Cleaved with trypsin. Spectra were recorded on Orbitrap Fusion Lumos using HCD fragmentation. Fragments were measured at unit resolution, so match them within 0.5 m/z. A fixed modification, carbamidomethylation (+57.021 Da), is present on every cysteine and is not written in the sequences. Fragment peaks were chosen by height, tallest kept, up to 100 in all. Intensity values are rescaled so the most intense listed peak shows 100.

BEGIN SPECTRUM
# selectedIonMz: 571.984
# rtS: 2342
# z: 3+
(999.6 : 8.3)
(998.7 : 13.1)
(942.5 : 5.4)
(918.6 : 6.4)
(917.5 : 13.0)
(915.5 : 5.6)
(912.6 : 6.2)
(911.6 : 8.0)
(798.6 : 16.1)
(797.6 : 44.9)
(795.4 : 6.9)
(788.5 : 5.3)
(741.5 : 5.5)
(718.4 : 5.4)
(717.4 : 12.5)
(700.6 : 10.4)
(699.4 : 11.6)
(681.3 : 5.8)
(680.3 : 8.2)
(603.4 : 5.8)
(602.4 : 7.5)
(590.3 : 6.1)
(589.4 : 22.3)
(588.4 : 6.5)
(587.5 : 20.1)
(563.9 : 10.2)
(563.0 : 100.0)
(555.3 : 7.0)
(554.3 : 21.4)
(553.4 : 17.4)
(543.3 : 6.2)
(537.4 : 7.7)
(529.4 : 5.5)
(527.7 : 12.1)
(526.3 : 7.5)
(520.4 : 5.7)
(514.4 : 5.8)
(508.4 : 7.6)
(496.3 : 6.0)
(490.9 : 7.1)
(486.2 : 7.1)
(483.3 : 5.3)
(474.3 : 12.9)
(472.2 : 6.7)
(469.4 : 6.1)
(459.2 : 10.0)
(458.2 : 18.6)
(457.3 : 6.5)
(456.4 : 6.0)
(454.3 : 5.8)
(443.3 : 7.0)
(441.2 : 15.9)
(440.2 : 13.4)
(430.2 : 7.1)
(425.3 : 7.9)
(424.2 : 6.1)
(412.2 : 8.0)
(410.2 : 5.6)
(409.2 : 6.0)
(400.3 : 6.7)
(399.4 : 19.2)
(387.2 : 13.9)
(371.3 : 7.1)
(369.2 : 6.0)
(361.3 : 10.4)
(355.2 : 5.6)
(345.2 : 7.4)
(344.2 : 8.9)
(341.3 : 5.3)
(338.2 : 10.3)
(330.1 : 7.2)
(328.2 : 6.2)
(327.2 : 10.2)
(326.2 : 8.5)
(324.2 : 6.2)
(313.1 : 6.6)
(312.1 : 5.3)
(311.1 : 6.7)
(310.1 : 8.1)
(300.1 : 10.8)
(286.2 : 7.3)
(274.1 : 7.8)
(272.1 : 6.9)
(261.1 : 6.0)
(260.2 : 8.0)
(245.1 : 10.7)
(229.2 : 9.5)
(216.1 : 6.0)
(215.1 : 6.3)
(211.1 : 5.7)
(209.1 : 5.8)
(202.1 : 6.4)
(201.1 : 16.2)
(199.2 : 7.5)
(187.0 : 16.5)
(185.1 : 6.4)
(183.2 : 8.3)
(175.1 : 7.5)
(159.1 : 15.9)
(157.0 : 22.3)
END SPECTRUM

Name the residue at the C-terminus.
Lysine, written K.

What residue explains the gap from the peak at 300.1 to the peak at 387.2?
For a gap of 87.1, the match is serine (S), with residue mass 87.0.

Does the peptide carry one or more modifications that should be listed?
None.

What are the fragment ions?
260.2 (y2 +LK), 361.3 (y3 +T), 474.3 (y4 +L), 587.5 (y5 +L), 700.6 (y6 +L), 797.6 (y7 +P), 399.4 (y7^2), 911.6 (y8 +N), 998.7 (y9 +S), 187.0 (b2 +DA), 300.1 (b3 +L), 387.2 (b4 +S), 917.5 (b9), 344.2 (y3-NH3), 457.3 (y4-NH3), 369.2 (b4-H2O), 483.3 (b5-H2O), 159.1 (a2), 798.6 (y7 M+1), 918.6 (b9 M+1), 999.6 (y9 M+1)

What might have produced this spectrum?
{"DALSNSQSNPLLLTLK": 0.99}

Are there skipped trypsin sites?
It has none.

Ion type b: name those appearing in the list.
b2, b3, b4 and b9.

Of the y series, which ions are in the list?
y2, y3, y4, y5, y6, y7, y8 and y9.

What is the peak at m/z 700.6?
Peak m/z 700.6 -> y6: the last 6 residues (LLLTLK), charge 1+.